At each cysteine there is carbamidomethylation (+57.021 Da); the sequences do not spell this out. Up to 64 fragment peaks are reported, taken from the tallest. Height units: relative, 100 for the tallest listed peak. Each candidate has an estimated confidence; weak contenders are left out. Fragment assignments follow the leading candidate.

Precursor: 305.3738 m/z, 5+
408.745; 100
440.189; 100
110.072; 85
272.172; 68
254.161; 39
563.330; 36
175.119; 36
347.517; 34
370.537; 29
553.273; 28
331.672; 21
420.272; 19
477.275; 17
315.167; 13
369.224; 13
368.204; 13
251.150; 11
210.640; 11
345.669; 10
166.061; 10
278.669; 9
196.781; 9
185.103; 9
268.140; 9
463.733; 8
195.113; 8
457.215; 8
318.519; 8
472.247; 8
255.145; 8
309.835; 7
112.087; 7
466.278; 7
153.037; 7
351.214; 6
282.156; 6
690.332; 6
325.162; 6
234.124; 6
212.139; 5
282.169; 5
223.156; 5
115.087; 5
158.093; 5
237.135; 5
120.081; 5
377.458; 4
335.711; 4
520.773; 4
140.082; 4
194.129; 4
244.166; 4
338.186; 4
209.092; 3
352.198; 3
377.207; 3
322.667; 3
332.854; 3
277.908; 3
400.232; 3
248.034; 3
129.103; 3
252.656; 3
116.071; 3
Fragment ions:
175.119,y1
272.172,y2
369.224,y3
466.278,y4
563.330,y5
282.169,y5++
408.745,y7++
477.275,y8++
318.519,y8+++
237.135,y10^5
457.215,b4
158.093,y1-NH3
254.161,y2-H2O
255.145,y2-NH3
351.214,y3-H2O
352.198,y3-NH3
400.232,y7-NH3++
268.140,b2-NH3
325.162,b3-NH3
440.189,b4-NH3
553.273,b5-NH3
690.332,b6-NH3
345.669,b6-NH3++
472.247,b8-NH3++
520.773,b9-NH3++
195.113,internal-PP
223.156,internal-IH-CO
251.150,internal-IH
110.072,imm. H
112.087,imm. R-NH3
Match: QRGDIHPRPPPPR 0.99
Mods: none
Elemental formula: C66H107N25O17
Precursor error: +3.2 ppm
Explained intensity: 70%
Bonds covered: 9 of 12
Species: Homo sapiens
Order not fixed by the main ion series: Q1-G3, P7-R8

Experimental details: Source species: Homo sapiens. Recorded for this sample: strain: HEK293; material: cells; fraction: 02. Proteolysis was carried out with trypsin. Tandem mass spectra were obtained by HCD.